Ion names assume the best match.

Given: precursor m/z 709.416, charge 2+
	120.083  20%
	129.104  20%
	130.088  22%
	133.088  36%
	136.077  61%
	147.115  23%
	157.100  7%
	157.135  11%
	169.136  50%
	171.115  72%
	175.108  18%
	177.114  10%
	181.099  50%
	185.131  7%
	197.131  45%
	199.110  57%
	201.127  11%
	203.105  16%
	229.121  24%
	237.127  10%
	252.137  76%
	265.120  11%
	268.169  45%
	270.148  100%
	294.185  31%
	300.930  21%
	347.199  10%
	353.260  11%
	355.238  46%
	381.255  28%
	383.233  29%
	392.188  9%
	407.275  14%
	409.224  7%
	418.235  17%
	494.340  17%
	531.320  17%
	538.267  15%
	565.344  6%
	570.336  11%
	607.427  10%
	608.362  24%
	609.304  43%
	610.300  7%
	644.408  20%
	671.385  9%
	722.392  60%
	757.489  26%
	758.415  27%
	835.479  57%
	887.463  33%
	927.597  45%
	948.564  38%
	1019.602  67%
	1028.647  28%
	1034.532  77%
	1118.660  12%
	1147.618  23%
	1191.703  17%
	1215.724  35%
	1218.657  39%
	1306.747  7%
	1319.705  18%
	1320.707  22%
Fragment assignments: y3+ +YAR = 409.224, y4+ +E = 538.267, y5+ +A = 609.304, y6+ +L = 722.392, y7+ +L = 835.479, y8+ +L = 948.564, y9+ +A = 1019.602, y10+ +V = 1118.660, y11+ +P = 1215.724, y11++ = 608.362, b2+ +TT = 203.105, b6-H2O+ = 565.344, a2+ = 175.108, PVA internal = 268.169, PVAL internal = 381.255, PVALL internal = 494.340, PVALLL internal = 607.427, Imm-Y = 136.077
ID: TTPVALLLAEYAR - confident
Formula: C65H108N16O19
Theoretical neutral mass: 1416.7977 Da
Matched intensity: 30%

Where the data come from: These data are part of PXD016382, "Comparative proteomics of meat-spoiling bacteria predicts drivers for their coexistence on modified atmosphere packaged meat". Conditions of this sample: material: bacterial cells; medium: meat simulation medium; time: exponential growth phase. Digestion enzyme: trypsin. The instrument in this experiment was Q Exactive HF-X; ions were fragmented by HCD.